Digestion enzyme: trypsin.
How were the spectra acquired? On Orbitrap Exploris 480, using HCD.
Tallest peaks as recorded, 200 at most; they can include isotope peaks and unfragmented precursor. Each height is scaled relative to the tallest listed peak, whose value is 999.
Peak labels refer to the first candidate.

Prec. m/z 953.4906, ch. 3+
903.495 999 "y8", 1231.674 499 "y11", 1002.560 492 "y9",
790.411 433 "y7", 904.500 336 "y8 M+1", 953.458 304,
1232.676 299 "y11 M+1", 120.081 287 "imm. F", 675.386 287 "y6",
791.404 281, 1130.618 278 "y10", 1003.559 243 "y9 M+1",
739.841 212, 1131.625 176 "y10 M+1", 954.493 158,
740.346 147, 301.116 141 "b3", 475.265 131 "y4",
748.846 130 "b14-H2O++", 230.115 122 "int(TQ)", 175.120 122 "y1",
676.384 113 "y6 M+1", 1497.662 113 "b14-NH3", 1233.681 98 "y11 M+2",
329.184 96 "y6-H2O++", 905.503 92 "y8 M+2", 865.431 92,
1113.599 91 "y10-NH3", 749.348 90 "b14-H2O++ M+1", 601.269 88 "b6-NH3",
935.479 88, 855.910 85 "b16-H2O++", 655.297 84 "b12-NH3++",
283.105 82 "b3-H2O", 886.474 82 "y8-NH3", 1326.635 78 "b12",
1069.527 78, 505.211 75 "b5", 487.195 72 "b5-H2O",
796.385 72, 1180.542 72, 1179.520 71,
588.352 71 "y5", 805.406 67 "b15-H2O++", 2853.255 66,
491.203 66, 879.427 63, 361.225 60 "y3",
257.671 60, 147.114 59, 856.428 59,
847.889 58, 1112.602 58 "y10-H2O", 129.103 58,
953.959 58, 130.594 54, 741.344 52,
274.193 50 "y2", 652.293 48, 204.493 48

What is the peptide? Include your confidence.
EGNFGINGKDFFSTITQVIDSLNSVR
Match confidence: 99%

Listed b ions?
b3, b5 and b12.

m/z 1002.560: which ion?
For m/z 1002.560, the assignment is y9: the last 9 residues (VIDSLNSVR), charge 1+.

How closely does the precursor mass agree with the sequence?
The theoretical value, m/z 953.4822, yields a relative error of +8.9 ppm.

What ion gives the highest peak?
m/z: 903.495 | Ion: y8 | Description: the last 8 residues (IDSLNSVR), charge 1+